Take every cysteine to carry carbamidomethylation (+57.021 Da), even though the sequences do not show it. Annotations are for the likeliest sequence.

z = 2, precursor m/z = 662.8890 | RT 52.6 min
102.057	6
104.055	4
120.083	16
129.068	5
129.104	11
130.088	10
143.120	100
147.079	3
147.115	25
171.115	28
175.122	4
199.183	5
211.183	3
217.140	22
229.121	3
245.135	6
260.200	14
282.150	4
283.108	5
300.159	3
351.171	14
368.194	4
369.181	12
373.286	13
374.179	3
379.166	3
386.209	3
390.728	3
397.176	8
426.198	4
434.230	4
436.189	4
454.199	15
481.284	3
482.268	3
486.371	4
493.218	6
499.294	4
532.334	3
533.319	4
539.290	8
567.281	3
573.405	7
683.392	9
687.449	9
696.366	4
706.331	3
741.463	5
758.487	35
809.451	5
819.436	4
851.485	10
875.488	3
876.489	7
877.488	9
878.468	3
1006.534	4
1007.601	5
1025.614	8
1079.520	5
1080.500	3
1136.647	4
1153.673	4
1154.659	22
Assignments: 147.115 (y1), 260.200 (y2), 373.286 (y3), 486.371 (y4), 573.405 (y5), 687.449 (y6), 758.487 (y7), 1025.614 (y10), 1154.659 (y11), 171.115 (b2), 300.159 (b3), 397.176 (b4), 454.199 (b5), 567.281 (b6), 129.104 (y1-18), 130.088 (y1-17), 741.463 (y7-17), 1007.601 (y10-18), 1136.647 (y11-18), 282.150 (b3-18), 379.166 (b4-18), 436.189 (b5-18), 143.120 (a2), 369.181 (a4), 539.290 (a6), 386.209 (internal IANS), 102.057 (immonium E)
Candidates:
1) GIEN[Ammonia-loss]GIANSILIK, probability 0.75
2) something unlisted, probability 0.25

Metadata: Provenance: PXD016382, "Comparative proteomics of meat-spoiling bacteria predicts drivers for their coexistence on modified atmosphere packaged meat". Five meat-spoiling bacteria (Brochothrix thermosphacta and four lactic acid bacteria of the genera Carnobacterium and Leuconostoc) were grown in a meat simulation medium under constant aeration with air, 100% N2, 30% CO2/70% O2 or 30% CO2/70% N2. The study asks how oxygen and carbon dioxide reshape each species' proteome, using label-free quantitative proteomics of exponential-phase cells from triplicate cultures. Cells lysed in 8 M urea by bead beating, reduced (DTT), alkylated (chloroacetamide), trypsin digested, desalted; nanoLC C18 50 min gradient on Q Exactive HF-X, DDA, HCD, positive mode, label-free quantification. Conditions of this sample: material: bacterial cells; medium: meat simulation medium; time: exponential growth phase. enzyme=trypsin. For these measurements the instrument was Q Exactive HF-X and fragmentation was done by HCD.